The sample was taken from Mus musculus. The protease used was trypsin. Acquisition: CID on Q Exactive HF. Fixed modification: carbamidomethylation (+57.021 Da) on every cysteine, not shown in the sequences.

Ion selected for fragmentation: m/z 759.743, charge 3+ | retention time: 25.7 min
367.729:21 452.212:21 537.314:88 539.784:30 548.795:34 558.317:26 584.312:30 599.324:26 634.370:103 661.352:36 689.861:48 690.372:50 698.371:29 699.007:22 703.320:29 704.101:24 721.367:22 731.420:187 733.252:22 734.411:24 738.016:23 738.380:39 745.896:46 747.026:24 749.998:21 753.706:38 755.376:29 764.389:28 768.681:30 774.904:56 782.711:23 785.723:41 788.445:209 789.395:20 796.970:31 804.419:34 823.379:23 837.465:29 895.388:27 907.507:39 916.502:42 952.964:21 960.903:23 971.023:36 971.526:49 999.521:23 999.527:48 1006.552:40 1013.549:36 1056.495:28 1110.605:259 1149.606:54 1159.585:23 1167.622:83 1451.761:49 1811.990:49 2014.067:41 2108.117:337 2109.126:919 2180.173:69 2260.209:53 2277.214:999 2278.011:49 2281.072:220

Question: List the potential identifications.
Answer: PAPAETLRPFSPPQGPPPPPAR - 99%

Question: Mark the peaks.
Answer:
- 537.314: y5
- 584.312: b11^2+
- 599.324: y12^2+
- 634.370: y6
- 731.420: y7
- 788.445: y8
- 916.502: y9
- 971.023: y18^2+
- 971.526: y18^2+ isotope
- 1006.552: y19^2+
- 1013.549: y10
- 1110.605: y11
- 1149.606: b11-H2O
- 1167.622: b11
- 1811.990: y17
- 2014.067: b20-H2O
- 2109.126: y20
- 2180.173: y21
- 2277.214: prec

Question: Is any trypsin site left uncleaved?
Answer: Count: 0.

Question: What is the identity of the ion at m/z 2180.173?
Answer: m/z 2180.173 is identified as y21, representing the last 21 residues (APAETLRPFSPPQGPPPPPAR), charge 1+.

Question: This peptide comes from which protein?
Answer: Isoform 2 of Synaptopodin (Synpo, Q8CC35-2), residues 779 to 800; number of other genes with the same peptide: 1.